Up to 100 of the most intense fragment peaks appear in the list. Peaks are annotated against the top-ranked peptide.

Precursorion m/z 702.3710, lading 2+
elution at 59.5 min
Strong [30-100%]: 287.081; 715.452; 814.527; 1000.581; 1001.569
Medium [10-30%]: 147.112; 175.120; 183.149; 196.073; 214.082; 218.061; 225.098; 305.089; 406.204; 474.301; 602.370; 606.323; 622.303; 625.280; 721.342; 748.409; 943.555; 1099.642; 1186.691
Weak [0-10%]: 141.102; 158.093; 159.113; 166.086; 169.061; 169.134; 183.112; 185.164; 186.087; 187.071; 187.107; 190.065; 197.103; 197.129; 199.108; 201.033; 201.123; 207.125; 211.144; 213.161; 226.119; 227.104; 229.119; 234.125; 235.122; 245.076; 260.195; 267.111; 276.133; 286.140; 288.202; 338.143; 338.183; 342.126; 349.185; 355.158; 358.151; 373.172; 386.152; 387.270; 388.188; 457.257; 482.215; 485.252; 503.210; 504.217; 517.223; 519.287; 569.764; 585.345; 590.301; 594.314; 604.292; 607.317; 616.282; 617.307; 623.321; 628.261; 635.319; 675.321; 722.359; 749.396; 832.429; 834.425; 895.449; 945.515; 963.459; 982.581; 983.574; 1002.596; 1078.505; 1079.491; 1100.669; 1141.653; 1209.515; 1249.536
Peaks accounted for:
ion	m/z
y1-NH3	158.093
y1	175.120
a2	190.065
b2	218.061
int VGE	286.140
b3-H2O	287.081
y2	288.202
b3	305.089
int SVGE	373.172
b4-H2O	386.152
y3	387.270
y4	474.301
y5-NH3	585.345
y5	602.370
y6	715.452
y7	814.527
y8	943.555
y9-H2O	982.581
y9	1000.581
y10	1099.642
y11	1186.691
Peptide call: GC(cam)SVGEVLQSVLR
Estimated probability: 0.99
Theoretical neutral mass: 1402.7238 Da | Intensity explained: 40% | Protein's organism: Homo sapiens | Neutral mass: 1402.727 Da
Apparently also in the isolation window: EHAPSIIFMDEIDSIGSSR (3+), giving b2 267.111, y3 349.185, y4 406.204, y5 519.287, y6 606.323, b6 635.319, y10 1078.505

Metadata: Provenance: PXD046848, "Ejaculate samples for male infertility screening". Source species: Homo sapiens. The sample: material: spermatozoa; clinical group: healthy normozoospermic fertile. Digestion: trypsin. The data come from Q Exactive HF.